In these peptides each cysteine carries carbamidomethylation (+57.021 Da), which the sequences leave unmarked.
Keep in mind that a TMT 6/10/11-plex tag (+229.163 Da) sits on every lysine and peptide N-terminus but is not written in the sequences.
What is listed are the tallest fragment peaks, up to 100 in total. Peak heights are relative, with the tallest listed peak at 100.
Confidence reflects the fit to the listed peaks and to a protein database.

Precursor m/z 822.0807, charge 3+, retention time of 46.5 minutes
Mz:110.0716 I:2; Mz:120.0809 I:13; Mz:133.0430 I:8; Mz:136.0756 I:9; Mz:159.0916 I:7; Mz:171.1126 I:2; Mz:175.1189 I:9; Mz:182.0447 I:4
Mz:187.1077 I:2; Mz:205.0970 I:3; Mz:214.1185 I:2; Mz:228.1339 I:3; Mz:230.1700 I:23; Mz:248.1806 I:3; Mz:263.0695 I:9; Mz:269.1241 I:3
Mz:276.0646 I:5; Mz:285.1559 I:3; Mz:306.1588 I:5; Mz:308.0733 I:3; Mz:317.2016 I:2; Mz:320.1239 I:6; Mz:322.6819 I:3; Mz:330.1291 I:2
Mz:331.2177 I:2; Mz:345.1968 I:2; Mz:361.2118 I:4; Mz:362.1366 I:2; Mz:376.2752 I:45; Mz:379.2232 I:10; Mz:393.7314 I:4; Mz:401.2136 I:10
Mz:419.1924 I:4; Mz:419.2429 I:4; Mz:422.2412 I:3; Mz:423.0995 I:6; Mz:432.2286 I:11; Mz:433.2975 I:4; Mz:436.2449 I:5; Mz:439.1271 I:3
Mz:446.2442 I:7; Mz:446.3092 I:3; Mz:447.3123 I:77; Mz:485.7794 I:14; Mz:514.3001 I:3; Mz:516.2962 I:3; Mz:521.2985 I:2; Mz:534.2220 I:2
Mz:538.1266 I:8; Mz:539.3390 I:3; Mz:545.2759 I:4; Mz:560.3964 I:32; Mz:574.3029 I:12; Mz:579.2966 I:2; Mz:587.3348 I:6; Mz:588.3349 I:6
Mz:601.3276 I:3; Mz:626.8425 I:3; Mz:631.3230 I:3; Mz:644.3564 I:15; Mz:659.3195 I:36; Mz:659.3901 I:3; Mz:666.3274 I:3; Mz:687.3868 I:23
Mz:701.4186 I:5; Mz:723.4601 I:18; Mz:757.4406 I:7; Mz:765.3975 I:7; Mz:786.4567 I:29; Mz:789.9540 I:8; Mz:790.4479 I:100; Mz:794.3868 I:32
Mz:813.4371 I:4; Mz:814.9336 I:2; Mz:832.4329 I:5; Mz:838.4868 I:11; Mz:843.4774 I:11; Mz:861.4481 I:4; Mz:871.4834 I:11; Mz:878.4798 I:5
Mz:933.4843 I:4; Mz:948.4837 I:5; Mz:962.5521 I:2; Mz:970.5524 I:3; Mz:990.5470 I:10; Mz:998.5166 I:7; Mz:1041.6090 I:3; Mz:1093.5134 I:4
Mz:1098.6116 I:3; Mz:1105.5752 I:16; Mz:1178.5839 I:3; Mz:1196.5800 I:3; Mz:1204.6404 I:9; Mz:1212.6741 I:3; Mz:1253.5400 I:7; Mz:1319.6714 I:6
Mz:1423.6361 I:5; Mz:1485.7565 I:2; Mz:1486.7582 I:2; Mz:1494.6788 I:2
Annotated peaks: immonium C(cam) = 133.0430; y1 = 175.1189; whole tag = 230.1700; y2 = 306.1588; b1 = 317.2016; y3 = 419.2429; b4 = 516.2962; b5 = 587.3348; b6 = 644.3564; b7 = 757.4406; y7 = 832.4329; b8 = 871.4834; y8 = 933.4843; b9 = 970.5524; y9 = 1093.5134; b11 = 1098.6116; y10 = 1253.5400; y12 = 1423.6361; y13 = 1494.6788
ID: SAGAAGINVAGLCCTGNELLMR
P(correct): 90%
Modified residues: only the fixed ones
Elemental formula: C98[13C]4H175N30[15N]O33S3
Monoisotopic mass: 2463.2235 Da
Cleavages seen: 16 of 21
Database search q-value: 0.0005
Protein's organism: Oceanidesulfovibrio marinus
Observed mass: 2463.220 Da
Order taken from the database: A2-A4, G16-L19
Another precursor seems to contribute: SDFSVIGM(ox)WK (2+, m/z 822.45): y1 = 376.2752; b2 = 432.2286; b3 = 579.2966; b4 = 666.3274; b5 = 765.3975; b6 = 878.4798

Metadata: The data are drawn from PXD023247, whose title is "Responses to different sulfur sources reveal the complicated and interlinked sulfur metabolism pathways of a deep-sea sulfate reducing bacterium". In terms of species, the sample is from Oceanidesulfovibrio marinus. Sample conditions: run type: fraction series; strain: CS1; material: cells. The enzyme used for digestion was trypsin. Setup: Q Exactive Plus, HCD.